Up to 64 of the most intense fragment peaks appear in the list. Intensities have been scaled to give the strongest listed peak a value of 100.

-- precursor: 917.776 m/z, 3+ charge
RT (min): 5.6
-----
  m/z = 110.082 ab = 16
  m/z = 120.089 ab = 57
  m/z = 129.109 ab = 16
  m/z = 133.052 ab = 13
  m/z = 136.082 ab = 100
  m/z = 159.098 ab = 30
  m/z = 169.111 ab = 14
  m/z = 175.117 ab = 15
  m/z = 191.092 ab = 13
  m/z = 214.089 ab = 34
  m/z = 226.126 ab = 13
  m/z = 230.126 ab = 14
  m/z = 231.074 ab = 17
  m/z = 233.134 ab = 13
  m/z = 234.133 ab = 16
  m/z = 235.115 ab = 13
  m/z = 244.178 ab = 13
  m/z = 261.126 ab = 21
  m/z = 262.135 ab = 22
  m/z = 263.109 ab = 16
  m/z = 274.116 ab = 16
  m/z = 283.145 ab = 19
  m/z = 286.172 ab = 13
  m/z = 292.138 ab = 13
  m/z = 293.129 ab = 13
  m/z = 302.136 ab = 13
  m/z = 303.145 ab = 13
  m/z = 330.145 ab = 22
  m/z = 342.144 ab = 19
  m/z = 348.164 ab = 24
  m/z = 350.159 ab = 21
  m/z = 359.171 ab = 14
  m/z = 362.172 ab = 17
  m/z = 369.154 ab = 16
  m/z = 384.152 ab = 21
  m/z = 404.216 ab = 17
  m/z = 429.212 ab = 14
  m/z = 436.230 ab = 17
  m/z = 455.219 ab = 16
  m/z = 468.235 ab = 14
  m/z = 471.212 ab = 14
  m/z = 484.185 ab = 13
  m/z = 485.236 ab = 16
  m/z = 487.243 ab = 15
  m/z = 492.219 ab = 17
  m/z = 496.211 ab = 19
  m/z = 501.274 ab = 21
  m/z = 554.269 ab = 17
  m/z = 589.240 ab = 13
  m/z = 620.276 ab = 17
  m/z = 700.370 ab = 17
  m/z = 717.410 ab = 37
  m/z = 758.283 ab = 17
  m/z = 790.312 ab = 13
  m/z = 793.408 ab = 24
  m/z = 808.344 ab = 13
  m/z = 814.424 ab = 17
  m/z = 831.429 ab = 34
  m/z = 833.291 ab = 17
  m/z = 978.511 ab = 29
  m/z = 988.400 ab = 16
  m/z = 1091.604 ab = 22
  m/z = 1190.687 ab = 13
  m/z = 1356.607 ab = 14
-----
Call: KGSQNFMFGYGAGTDVLFNPAIFNR
Conf.: 90%
Modifications: none
Calculated monoisotopic mass: 2750.3275 Da
Cleavages seen: 6 of 24
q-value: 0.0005
Neutral mass: 2750.306 Da
Residues the ladder does not order: K1-D15, F18-N19, P20-I22, F23-N24
Peak identities:
175.117	y1+
436.230	y3+
700.370	y6-NH3+
717.410	y6+
814.424	y7-NH3+
978.511	y8+
1091.604	y9+
1190.687	y10+

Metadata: Proteins were digested with trypsin.